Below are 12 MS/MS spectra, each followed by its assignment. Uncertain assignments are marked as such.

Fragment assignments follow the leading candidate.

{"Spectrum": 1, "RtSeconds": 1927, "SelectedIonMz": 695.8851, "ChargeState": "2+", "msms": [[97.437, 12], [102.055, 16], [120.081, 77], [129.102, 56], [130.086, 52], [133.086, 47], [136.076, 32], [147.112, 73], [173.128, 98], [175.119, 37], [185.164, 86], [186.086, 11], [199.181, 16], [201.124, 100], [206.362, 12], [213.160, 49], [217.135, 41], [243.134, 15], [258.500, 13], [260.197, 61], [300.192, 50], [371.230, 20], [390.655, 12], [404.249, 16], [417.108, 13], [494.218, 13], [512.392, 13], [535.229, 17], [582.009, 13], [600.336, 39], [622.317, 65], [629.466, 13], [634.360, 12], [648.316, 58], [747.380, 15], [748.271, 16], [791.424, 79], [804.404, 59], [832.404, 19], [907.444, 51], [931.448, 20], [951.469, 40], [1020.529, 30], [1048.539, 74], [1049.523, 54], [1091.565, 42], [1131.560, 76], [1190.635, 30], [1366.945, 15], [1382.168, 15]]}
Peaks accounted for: 201.124 = b2 | 173.128 = a2 | 185.164 = internal LV-CO | 791.424 = b8 | 1131.560 = b11 | 147.112 = y1 | 260.197 = y2 | 129.102 = y1-H2O | 130.086 = y1-NH3 | 907.444 = y8 | 300.192 = b3 | 213.160 = internal LV | 1091.565 = y10 | 600.336 = y5 | 1020.529 = y9 | 1190.635 = y11 | 371.230 = b4 | 832.404 = y7-H2O
Possible sequences:
#1 SLVALGIDPQDLK, carrying a sodium ion in place of a proton (+21.982 Da) at an undetermined site (confidence 90%)

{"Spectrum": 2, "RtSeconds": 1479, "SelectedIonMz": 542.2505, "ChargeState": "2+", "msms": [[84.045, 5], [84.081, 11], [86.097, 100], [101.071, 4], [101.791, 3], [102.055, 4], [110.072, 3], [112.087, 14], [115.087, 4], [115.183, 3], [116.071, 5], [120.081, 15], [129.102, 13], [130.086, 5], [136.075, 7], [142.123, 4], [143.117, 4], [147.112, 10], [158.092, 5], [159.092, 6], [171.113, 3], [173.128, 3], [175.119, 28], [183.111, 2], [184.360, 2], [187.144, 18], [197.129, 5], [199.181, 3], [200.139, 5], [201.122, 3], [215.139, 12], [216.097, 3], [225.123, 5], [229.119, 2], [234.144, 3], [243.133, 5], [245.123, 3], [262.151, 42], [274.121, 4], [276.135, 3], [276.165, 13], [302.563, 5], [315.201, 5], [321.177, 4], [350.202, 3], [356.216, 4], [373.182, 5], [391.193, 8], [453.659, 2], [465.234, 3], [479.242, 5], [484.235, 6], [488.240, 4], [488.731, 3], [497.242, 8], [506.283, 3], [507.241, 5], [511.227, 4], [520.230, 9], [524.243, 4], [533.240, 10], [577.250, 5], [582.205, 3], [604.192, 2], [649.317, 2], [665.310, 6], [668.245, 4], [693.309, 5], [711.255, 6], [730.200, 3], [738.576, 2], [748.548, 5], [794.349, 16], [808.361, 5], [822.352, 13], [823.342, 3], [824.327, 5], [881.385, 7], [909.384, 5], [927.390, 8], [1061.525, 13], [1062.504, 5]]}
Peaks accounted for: no assignments
Possible sequences: no confident match

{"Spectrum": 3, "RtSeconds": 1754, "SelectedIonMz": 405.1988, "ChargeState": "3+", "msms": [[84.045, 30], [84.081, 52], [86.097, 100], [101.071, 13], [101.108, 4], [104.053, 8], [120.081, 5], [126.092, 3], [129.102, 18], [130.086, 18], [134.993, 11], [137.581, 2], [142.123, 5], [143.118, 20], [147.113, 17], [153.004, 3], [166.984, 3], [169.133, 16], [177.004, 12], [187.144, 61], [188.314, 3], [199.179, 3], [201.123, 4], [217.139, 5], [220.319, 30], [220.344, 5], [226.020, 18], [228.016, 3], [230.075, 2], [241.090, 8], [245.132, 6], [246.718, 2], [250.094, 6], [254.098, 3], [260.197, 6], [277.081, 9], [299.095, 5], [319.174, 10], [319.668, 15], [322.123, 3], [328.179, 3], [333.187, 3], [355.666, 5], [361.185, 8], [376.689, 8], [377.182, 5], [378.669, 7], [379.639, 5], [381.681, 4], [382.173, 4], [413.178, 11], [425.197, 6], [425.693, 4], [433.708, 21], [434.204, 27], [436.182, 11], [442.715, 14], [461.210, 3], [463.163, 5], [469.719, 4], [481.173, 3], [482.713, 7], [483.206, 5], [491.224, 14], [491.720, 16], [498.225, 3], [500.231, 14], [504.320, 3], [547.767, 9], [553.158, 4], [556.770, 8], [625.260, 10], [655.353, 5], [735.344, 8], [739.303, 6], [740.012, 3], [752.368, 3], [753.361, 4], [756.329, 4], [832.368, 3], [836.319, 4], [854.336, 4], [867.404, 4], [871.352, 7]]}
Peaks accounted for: 86.097 = imm L/I | 187.144 = a2 | 84.081 = imm K-NH3 | 84.045 = imm Q-NH3 | 129.102 = y1-H2O | 130.086 = y1-NH3 | 147.113 = y1 | 491.720 = y8-NH3(2+) | 500.231 = y8(2+) | 491.224 = y8-H2O(2+) | 101.071 = imm Q | 436.182 = y7(2+) | 547.767 = y9-H2O(2+) | 556.770 = y9(2+) | 378.669 = y6(2+) | 871.352 = y7 | 739.303 = y6-NH3 | 854.336 = y7-NH3 | 756.329 = y6 | 101.108 = imm K
Possible sequences:
#1 TLKDTVQNEK plus a potassium ion in place of a proton (+37.956 Da), site not determined (confidence 90%)

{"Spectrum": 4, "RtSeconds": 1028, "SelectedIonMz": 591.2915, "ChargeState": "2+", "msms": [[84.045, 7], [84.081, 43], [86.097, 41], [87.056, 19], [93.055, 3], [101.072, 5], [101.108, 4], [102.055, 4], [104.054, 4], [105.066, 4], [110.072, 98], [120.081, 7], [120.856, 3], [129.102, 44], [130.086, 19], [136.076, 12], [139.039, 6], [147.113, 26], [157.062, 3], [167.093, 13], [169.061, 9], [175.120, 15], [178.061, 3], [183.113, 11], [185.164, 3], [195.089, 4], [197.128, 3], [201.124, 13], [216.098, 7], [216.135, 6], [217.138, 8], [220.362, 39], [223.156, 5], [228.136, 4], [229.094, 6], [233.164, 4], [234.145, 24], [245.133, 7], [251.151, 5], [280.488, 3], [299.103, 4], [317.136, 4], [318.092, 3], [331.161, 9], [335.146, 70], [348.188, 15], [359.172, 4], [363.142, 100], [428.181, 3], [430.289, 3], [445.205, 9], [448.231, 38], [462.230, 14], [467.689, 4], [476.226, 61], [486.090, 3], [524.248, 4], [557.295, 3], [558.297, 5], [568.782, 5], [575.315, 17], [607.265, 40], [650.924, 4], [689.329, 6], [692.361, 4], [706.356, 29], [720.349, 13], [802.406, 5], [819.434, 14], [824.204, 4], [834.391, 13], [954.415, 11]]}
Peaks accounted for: 363.142 = b4 | 110.072 = imm H | 335.146 = a4 | 476.226 = b5 | 129.102 = y1-H2O | 84.081 = imm K-NH3 | 86.097 = imm L/I | 607.265 = b6 | 448.231 = a5 | 706.356 = y6 | 147.113 = y1 | 234.145 = y2 | 87.056 = imm N | 130.086 = y1-NH3 | 575.315 = y5 | 348.188 = y3 | 462.230 = y4 | 819.434 = y7 | 834.391 = b8 | 720.349 = b7 | 167.093 = internal GH-CO | 169.061 = b2 | 445.205 = y4-NH3 | 331.161 = y3-NH3 | 217.138 = internal LM-CO | 245.133 = internal LM | 216.135 = y2-H2O | 229.094 = internal NN | 689.329 = y6-NH3 | 251.151 = internal HL | 223.156 = internal HL-CO | 802.406 = y7-NH3 | 195.089 = internal GH | 359.172 = internal MLN | 104.054 = imm M | 101.108 = imm K | 228.136 = internal LN
Possible sequences:
#1 AN(-nh3)GHLMLNNSK (confidence 70%)

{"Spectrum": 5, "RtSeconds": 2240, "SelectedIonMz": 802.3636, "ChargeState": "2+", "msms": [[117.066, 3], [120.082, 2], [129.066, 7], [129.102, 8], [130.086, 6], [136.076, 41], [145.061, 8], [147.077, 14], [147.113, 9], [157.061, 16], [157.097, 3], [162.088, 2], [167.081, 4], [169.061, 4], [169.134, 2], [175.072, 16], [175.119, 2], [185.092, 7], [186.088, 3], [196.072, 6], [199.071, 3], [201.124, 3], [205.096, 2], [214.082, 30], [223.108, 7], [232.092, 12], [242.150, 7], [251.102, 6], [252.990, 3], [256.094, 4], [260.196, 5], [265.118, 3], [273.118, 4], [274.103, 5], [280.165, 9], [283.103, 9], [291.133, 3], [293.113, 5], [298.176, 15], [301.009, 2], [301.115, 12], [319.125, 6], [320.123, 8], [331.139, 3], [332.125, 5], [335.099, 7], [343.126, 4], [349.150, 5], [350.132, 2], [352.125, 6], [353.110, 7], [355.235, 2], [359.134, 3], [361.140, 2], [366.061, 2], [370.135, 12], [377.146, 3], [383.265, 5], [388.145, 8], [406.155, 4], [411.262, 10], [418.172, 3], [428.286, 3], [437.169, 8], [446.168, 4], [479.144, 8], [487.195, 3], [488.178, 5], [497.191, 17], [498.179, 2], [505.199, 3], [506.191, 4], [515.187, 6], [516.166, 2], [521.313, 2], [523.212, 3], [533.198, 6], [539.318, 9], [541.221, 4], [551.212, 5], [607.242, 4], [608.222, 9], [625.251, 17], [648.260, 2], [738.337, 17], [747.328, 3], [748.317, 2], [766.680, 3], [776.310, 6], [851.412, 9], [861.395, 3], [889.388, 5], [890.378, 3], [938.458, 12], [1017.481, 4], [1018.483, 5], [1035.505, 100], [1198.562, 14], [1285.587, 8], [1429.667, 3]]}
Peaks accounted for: 136.076 = imm Y | 214.082 = b3-H2O | 175.072 = b2 | 157.061 = b2-H2O | 147.077 = a2 | 1198.562 = y12 | 301.115 = b4-H2O | 232.092 = b3 | 1285.587 = y13 | 388.145 = b5-H2O | 319.125 = b4 | 273.118 = internal QSG | 406.155 = b5 | 175.119 = y1
Possible sequences:
#1 SSGSSSYGSGGRQSGSR (confidence 30%)
#2 SSGSSYSGSGGRQSGSR (confidence 5%)

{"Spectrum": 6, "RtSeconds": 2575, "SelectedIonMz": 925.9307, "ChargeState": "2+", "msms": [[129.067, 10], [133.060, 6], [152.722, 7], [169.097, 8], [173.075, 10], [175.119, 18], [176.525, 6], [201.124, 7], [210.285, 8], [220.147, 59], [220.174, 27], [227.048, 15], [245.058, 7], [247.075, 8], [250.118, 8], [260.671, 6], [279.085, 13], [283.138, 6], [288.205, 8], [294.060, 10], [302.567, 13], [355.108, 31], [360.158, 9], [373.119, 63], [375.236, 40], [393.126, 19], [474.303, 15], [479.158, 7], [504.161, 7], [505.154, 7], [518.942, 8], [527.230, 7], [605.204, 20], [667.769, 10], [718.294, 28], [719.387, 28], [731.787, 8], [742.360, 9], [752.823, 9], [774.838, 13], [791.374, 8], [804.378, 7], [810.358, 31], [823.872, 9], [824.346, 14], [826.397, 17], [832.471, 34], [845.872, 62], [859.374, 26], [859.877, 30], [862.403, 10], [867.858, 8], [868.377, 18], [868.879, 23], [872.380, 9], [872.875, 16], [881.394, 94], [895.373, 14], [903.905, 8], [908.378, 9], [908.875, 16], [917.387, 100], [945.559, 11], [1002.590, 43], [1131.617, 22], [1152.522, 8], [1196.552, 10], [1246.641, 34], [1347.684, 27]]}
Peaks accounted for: 373.119 = b3 | 1002.590 = y9 | 375.236 = y3 | 832.471 = y7 | 1246.641 = y11 | 355.108 = b3-H2O | 719.387 = y6 | 1347.684 = y12 | 1131.617 = y10 | 605.204 = b5 | 175.119 = y1 | 474.303 = y4 | 227.048 = b2-H2O | 945.559 = y8 | 288.205 = y2 | 504.161 = b4 | 245.058 = b2
Possible sequences:
#1 C(pyrocam)TQMTDEGLLNMVSLR (confidence 75%)

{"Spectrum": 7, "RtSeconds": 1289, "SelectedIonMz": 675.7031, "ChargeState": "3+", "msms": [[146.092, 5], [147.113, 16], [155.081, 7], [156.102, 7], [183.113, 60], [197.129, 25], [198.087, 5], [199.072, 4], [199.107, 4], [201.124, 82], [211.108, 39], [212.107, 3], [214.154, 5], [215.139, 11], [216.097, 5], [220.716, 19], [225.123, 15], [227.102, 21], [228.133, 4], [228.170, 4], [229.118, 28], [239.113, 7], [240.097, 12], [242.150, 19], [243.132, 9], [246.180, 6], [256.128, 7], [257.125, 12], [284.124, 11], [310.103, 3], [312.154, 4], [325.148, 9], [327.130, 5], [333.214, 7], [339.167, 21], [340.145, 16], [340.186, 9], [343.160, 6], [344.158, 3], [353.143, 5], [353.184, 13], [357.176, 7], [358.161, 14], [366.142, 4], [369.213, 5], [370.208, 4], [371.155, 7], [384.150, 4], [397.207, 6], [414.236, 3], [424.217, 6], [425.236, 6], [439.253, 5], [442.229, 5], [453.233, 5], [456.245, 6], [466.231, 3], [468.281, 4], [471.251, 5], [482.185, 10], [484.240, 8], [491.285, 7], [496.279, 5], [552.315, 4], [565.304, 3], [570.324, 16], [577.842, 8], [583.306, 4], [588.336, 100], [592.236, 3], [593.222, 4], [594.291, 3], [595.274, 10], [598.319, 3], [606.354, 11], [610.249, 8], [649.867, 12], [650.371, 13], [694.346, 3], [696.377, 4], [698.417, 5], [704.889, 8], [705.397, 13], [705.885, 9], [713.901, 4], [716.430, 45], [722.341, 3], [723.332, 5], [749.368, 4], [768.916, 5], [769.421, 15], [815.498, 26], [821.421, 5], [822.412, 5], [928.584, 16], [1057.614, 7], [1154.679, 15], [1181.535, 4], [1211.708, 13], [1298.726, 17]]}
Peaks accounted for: no assignments
Possible sequences: unknown

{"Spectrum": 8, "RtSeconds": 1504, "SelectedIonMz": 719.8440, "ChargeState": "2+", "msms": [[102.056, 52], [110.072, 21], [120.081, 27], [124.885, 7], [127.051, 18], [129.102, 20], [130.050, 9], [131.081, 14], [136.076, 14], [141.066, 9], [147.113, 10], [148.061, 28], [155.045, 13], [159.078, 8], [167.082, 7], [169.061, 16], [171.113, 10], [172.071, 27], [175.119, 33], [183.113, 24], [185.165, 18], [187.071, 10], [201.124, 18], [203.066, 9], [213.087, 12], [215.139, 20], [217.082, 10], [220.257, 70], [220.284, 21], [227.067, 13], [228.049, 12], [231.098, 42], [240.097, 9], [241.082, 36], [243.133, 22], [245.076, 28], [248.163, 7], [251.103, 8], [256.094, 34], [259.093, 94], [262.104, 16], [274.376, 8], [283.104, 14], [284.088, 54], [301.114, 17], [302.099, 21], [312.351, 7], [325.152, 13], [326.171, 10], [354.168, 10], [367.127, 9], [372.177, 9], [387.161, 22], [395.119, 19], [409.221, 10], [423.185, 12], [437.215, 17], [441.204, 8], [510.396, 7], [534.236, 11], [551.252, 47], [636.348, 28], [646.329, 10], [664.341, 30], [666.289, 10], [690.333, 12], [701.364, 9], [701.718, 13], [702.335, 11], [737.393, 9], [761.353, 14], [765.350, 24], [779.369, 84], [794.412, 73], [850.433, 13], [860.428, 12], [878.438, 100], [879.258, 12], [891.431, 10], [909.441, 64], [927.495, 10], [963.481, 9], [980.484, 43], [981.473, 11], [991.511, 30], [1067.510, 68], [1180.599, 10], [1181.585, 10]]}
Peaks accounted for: 259.093 = b2 | 794.412 = y7 | 1067.510 = y10 | 909.441 = y8 | 102.056 = a1 | 980.484 = y9 | 231.098 = a2 | 241.082 = b2-H2O | 175.119 = y1 | 636.348 = y5 | 120.081 = imm F | 1180.599 = y11 | 891.431 = y8-H2O | 354.168 = b3-H2O | 737.393 = y6 | 372.177 = b3 | 441.204 = b4-H2O
Possible sequences:
#1 EEISAN(deam)GTSFLNR (confidence 99%)

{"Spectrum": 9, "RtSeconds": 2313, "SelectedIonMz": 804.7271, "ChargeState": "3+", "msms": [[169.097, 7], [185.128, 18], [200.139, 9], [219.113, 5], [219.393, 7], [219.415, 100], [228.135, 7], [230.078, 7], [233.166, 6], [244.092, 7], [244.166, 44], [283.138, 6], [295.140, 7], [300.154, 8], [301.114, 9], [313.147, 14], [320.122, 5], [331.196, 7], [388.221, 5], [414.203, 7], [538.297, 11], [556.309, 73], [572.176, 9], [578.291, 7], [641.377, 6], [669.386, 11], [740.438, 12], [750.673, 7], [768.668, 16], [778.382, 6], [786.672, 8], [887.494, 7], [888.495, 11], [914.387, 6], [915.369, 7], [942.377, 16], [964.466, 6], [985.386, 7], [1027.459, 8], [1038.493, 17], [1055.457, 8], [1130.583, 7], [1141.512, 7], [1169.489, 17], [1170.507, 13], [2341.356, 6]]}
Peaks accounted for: no assignments
Possible sequences: unassigned

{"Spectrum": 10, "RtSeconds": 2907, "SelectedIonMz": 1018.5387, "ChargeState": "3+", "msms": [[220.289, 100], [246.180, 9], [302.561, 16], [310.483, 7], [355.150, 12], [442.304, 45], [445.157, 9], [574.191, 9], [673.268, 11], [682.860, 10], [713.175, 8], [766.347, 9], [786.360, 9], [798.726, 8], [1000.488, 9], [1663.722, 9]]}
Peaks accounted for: 442.304 = y4 | 673.268 = b6 | 574.191 = b5 | 445.157 = b4 | 246.180 = y2 | 786.360 = b7
Possible sequences:
#1 DAEEEVLQILDFYAGVYEELLAVPVVK as its M+2 isotope (confidence 60%)

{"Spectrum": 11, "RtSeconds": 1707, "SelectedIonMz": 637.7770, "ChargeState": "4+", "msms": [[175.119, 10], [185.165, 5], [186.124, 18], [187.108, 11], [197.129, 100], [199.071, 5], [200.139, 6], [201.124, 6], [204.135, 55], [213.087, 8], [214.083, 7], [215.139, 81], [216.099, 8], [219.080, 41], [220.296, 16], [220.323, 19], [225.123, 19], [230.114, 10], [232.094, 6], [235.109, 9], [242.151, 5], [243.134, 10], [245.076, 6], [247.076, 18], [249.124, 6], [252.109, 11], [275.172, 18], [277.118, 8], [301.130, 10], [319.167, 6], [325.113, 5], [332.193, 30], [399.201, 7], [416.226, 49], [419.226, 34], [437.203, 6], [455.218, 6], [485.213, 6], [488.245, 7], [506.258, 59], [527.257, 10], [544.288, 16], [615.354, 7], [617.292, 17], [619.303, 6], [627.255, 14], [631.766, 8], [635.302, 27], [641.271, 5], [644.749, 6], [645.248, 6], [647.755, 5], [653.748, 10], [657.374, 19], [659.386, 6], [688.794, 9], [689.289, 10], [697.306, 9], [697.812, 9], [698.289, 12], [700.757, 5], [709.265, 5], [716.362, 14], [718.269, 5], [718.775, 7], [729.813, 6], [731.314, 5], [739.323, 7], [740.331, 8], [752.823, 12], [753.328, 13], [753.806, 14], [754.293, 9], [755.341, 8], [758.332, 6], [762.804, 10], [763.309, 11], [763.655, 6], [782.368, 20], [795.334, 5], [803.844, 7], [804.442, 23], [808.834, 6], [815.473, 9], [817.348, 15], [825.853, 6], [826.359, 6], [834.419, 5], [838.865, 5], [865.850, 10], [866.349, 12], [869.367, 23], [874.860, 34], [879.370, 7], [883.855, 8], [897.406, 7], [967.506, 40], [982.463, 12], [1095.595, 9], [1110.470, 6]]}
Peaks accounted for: 215.139 = a2 | 506.258 = y6 | 204.135 = y2 | 874.860 = b15-H2O(2+) | 419.226 = y5 | 332.193 = y4 | 635.302 = y7 | 782.368 = y8 | 225.123 = b2-H2O | 186.124 = y2-H2O | 275.172 = y3 | 617.292 = y7-H2O | 817.348 = b14-H2O(2+) | 753.328 = b13-NH3(2+) | 752.823 = b13-H2O(2+) | 982.463 = b8-H2O | 187.108 = y2-NH3 | 252.109 = internal HN | 301.130 = internal YH | 243.134 = b2 | 689.289 = b12-NH3(2+) | 697.812 = b12(2+) | 688.794 = b12-H2O(2+) | 277.118 = internal FE | 755.341 = b6-H2O | 216.099 = internal SGA | 214.083 = internal SSG-H2O | 897.406 = y9 | 718.775 = y14(2+)+i | 488.245 = y6-H2O | 826.359 = b14(2+) | 245.076 = internal ED | 249.124 = internal FE-CO | 232.094 = internal SSG | 455.218 = b4-H2O | 718.269 = y14(2+) | 709.265 = y14-H2O(2+)
Possible sequences:
#1 EIETYHNLLEGGQEDFESSGAGK and a potassium ion in place of a proton (+37.956 Da), position not fixed by the fragments (confidence 90%)

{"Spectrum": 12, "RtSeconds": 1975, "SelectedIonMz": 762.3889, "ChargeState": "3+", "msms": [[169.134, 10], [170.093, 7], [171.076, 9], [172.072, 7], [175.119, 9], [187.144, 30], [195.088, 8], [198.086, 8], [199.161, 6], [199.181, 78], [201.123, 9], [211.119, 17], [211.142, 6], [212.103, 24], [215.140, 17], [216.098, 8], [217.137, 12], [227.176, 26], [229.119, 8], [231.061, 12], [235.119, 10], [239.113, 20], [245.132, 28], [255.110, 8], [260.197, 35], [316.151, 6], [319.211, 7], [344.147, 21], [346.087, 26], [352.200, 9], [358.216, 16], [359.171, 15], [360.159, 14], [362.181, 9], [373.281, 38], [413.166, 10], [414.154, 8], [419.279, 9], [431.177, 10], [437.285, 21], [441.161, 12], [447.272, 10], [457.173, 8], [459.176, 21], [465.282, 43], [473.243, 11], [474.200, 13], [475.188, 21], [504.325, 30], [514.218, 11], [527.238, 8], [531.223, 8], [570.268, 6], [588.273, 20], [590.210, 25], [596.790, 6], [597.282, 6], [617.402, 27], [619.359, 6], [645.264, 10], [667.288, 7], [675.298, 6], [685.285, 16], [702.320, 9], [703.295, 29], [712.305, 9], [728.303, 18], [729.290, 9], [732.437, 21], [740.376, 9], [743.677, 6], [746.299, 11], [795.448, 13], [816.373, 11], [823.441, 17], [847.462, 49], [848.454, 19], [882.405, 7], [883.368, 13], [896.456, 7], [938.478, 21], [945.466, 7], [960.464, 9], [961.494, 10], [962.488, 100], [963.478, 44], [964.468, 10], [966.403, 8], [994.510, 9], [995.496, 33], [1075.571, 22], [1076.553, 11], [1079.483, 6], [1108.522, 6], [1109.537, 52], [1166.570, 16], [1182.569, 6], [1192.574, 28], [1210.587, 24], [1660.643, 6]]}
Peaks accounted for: no assignments
Possible sequences: unassigned

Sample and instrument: Organism: Saccharomyces cerevisiae. Recorded for this sample: strain: BY4741; material: anti-HA immunoprecipitate of cell lysate; genotype: rub1 deletion expressing HA-tagged P. falciparum NEDD8; treatment: anti-HA immunoprecipitation; medium: YPD; extract: in-gel tryptic digest. The protease used was trypsin. Fragmentation was carried out by HCD, with Q Exactive HF as the instrument.